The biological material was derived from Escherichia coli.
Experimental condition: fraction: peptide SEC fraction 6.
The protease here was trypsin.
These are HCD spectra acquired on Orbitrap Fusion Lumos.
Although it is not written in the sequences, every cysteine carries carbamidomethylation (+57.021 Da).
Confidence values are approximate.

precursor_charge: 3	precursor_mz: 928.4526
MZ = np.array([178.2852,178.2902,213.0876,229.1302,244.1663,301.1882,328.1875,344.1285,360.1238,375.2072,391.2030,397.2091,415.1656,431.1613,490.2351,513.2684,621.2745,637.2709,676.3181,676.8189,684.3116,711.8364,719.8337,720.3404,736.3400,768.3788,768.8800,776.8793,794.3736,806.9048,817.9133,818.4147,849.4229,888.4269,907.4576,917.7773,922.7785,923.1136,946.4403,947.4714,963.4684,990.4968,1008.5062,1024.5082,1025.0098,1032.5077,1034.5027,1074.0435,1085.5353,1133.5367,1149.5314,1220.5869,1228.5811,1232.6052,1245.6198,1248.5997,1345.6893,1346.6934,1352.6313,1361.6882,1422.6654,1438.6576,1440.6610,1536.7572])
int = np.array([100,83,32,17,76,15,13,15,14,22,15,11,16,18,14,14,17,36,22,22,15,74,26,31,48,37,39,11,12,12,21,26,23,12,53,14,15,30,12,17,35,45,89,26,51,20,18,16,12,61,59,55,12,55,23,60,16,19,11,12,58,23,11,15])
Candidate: YPLADYALTPDMAIVDANLVM(ox)DMPK (prob. 95%)
Modifications: oxidation on M21
Elemental formula: C124H195N27O39S3
Explained intensity: 45%
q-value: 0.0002
Protein: Bifunctional aldehyde-alcohol dehydrogenase AdhE (adhE, P0A9Q8)
Organism: Escherichia coli
Observed mass: 2782.336 Da
Fragment matches: 244.1663 [y2], 328.1875 [int. IVD], 344.1285 [int. PDM], 375.2072 [y3], 397.2091 [int. PLAD], 415.1656 [int. PDMA], 490.2351 [y4], 637.2709 [y5], 736.3400 [y6], 794.3736 [b7], 849.4229 [y7], 888.4269 [y16++], 907.4576 [b8], 922.7785 [prec-NH3+++], 923.1136 [prec-NH3+++ M+1], 946.4403 [y8-NH3], 963.4684 [y8], 990.4968 [b9-H2O], 1008.5062 [b9], 1034.5027 [y9], 1085.5353 [y10-CH4SO], 1149.5314 [y10], 1220.5869 [b11], 1248.5997 [y11], 1361.6882 [y12], 1422.6654 [b13]